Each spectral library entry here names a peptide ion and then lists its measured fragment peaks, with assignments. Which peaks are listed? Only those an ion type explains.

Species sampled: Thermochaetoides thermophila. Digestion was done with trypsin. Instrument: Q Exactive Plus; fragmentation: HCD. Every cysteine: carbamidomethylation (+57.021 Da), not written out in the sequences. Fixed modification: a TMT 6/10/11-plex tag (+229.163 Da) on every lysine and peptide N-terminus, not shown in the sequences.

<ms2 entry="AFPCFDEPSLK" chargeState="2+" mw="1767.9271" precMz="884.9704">
<productMz>120.0802 133.0423 230.1696 273.2118 301.2062 376.2742 420.2798 448.2746 489.3589 520.1842 661.3339 673.4431 705.3573 784.4739 802.4872 824.4338 852.4262 875.9662 917.5114 967.4528 1064.5853 1065.5798 1068.5028 1096.4938 1224.6144 1321.6635 1468.7272</productMz>
<intensity>6 5 100 17 50 44 19 64 10 5 7 58 7 13 31 4 5 14 12 30 9 10 5 25 9 54 10</intensity>
<label>"immonium F" "immonium C(cam)" "whole tag" "a1" "b1" "y1" "a2" "b2" "y2" "int. PCFD" "y9++" "y4" "b4" "y5-H2O" "y5" "a5" "b5" "precursor-H2O++" "y6" "b6" "y7" "y7 iso1" "a7" "b7" "y8" "y9" "y10"</label>
</ms2>
Posterior probability: 99%